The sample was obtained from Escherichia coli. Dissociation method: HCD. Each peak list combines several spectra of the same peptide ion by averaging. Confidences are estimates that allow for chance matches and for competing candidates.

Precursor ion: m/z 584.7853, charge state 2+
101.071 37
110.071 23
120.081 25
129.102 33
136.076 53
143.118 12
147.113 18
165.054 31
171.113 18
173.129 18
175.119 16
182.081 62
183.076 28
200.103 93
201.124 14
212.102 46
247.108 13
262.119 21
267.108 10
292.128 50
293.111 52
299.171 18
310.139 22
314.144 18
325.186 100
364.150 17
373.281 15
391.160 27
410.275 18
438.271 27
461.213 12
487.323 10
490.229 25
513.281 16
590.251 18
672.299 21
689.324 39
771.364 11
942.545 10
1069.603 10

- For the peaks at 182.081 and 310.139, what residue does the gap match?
  The separation is 128.058, consistent with glutamine (Q) at residue mass 128.059.

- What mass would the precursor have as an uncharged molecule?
  Using (m/z − 1.00728) × 2, the mass is 1167.556 Da.

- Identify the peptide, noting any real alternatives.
    AQNFEVVAQY (confidence 0.99)

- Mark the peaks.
  182.081 [y(1)], 310.139 [y(2)], 200.103 [b(2)], 314.144 [b(3)], 461.213 [b(4)], 590.251 [b(5)], 689.324 [b(6)], 292.128 [y(2)-H2O], 293.111 [y(2)-NH3], 364.150 [y(3)-NH3], 183.076 [b(2)-NH3], 672.299 [b(6)-NH3], 771.364 [b(7)-NH3], 143.118 [VA-CO internal], 171.113 [VA internal], 262.119 [NF internal], 299.171 [VAQ internal], 391.160 [NFE internal], 490.229 [NFEV internal], 101.071 [Imm-Q], 120.081 [Imm-F], 136.076 [Imm-Y]

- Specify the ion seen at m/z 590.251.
  Peak at m/z 590.251, assigned b(5): the first 5 residues (AQNFE), charge 1+.

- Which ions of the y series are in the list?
  y1 and y2.